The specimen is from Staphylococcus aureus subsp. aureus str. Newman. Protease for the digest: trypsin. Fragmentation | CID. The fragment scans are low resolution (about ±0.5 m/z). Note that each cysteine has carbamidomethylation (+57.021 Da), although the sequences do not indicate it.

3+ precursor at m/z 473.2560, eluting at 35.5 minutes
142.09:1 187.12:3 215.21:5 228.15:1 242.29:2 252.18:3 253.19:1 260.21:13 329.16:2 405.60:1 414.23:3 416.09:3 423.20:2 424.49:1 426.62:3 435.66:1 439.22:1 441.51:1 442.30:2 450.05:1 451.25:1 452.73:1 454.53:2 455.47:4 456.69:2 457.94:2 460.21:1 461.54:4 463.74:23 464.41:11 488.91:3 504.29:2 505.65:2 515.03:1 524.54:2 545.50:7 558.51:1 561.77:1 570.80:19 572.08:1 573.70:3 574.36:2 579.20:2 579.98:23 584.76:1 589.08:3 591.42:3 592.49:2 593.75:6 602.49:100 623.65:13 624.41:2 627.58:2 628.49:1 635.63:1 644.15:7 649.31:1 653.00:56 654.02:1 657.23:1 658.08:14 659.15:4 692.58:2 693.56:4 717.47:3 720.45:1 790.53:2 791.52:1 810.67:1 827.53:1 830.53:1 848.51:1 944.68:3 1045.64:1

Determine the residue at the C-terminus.
That is lysine (K).

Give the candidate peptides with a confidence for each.
ITNIKQESEDIK
Confidence in the match: firm, 99%

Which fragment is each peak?
a2	187.12
b2	215.21
y2	260.21
b4	442.30
b8^2+	457.94
y8^2+	488.91
y9^2+	545.50
b10-H2O^2+	570.80
y5-NH3	574.36
b10^2+	579.98
y5	591.42
y5 isotope	592.49
y10^2+	602.49
b11-H2O^2+	627.58
y11^2+	653.00